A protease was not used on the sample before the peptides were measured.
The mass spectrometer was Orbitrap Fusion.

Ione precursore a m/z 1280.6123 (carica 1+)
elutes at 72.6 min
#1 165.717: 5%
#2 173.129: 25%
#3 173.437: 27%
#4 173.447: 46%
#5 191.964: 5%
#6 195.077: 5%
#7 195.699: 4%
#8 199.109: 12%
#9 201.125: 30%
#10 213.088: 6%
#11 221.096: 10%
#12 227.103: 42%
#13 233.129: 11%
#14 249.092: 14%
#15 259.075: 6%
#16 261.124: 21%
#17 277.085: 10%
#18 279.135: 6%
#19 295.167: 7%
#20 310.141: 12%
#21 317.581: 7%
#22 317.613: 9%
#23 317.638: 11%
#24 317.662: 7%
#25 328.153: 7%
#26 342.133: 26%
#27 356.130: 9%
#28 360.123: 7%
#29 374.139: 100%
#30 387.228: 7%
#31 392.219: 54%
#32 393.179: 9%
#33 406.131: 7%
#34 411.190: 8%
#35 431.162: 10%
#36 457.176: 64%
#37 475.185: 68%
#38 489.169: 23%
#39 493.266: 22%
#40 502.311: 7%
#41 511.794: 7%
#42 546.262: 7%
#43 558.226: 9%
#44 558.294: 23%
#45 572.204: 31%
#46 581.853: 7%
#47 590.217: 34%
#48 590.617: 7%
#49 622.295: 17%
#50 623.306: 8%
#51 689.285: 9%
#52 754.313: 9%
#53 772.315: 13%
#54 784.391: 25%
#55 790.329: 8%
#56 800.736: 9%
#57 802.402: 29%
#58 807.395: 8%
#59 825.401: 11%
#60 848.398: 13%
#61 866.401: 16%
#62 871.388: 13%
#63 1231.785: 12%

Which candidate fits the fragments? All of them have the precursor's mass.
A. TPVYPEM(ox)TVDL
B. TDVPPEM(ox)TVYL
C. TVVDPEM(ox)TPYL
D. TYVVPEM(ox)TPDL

Answer: C

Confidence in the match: 99%
Marked peaks: 173.129 is a2, 201.125 is b2, 295.167 is y2, 392.219 is y3, 493.266 is y4, 622.295 is y5-H2O, 623.306 is b6-H2O, 802.402 is y7-CH4SO, 825.401 is b8-CH4SO, 848.398 is y7-H2O, 866.401 is y7, 871.388 is b8-H2O